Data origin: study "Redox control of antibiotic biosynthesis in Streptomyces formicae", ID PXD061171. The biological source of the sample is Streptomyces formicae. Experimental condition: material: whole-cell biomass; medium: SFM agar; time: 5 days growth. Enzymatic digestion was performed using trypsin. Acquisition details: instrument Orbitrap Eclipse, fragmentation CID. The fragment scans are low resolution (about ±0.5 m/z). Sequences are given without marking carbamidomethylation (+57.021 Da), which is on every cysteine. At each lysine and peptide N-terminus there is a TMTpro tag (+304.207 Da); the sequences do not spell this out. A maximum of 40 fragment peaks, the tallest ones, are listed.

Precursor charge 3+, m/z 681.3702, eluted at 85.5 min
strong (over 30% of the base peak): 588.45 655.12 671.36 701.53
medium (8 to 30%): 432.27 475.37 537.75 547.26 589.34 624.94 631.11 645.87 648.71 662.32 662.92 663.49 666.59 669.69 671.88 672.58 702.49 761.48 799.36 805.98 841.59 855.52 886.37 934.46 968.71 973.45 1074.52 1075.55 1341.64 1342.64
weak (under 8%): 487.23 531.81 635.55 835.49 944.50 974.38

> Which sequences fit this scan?
  GLLLPGLTSSDHDAWR [confident, 99%]

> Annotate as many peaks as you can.
701.53 b4, 671.36 y12 2+, 588.45 b3, 973.45 y8, 1074.52 y9, 702.49 b4 isotope, 855.52 b6, 432.27 y3, 537.75 y9 2+, 886.37 y7, 662.32 y12-H2O 2+, 805.98 b13 2+, 589.34 b3 isotope, 1341.64 y12, 547.26 y4, 1075.55 y9 isotope, 475.37 b2, 934.46 b15 2+, 1342.64 y12 isotope, 799.36 y6, 968.71 b7, 487.23 y8 2+, 974.38 y8 isotope

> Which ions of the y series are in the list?
y3, y4, y6, y7, y8, y9 and y12.

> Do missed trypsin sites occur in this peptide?
Missed cleavages: none.